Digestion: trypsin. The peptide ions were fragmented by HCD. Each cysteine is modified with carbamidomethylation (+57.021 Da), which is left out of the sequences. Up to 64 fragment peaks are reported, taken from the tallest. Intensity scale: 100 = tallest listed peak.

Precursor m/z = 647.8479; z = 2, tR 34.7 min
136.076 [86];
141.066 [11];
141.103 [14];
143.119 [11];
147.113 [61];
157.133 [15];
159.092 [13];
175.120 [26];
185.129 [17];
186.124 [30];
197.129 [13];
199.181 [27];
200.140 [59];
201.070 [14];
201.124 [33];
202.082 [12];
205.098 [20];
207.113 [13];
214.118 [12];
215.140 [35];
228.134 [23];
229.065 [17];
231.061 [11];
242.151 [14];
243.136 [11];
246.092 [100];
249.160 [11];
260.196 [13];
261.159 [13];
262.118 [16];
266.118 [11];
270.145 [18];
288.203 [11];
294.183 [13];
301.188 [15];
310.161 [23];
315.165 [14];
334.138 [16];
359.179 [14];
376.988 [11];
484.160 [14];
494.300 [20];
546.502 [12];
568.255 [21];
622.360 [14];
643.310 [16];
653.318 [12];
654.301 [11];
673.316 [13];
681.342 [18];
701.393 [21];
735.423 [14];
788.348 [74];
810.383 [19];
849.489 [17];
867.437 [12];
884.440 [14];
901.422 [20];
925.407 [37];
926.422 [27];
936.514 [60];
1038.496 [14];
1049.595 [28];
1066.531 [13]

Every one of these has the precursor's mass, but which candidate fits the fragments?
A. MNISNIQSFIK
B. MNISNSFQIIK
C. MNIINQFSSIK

A, i.e. MNISNIQSFIK. The b and y ion matches total 9 for A, 7 for B and 6 for C.

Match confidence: 99%
Matched peaks: {"b2": 246.092, "y1": 147.113, "y8": 936.514, "y9": 1049.595, "y4": 494.300, "y7": 849.489, "b2-NH3": 229.065, "NIS internal": 315.165, "b3": 359.179, "y5": 622.360, "y2": 260.196}